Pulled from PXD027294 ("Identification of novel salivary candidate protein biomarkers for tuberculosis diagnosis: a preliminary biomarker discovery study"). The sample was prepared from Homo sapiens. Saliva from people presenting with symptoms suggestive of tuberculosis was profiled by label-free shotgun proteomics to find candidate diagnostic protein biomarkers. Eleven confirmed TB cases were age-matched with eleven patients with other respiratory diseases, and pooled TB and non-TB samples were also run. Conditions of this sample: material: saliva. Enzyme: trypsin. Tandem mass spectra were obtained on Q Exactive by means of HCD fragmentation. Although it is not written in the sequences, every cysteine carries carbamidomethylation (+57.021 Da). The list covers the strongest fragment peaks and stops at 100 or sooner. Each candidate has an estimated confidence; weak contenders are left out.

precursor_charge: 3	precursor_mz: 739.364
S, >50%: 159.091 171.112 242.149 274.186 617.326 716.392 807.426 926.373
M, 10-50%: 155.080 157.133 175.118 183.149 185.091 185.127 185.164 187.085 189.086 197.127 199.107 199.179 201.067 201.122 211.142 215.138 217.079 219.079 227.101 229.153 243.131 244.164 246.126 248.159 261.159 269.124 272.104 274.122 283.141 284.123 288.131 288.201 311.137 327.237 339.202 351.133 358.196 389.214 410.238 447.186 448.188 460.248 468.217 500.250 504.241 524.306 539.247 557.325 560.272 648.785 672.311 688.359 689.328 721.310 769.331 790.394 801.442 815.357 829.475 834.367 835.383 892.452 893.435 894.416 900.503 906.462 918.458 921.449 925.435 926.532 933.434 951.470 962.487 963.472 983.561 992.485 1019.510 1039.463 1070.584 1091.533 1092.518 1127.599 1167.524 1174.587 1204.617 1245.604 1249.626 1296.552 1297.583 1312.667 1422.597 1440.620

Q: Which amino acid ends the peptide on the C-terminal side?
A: R = arginine.

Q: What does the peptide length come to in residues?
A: Its length is 22 residues.

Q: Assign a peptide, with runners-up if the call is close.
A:
1. MSAPGNAQFGQGSGPIVLDDVR [99%]

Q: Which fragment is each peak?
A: 274.186 y2, 716.392 y6, 617.326 y5, 1127.599 y11, 983.561 y9, 926.532 y8, 175.118 y1, 829.475 y7, 906.462 y18-H2O++, 468.217 internal PGNAQ, 389.214 y3, 1070.584 y10, 504.241 y4, 269.124 internal PGN, 201.067 b2-H2O, 272.104 b3-H2O, 1312.667 y13, 219.079 b2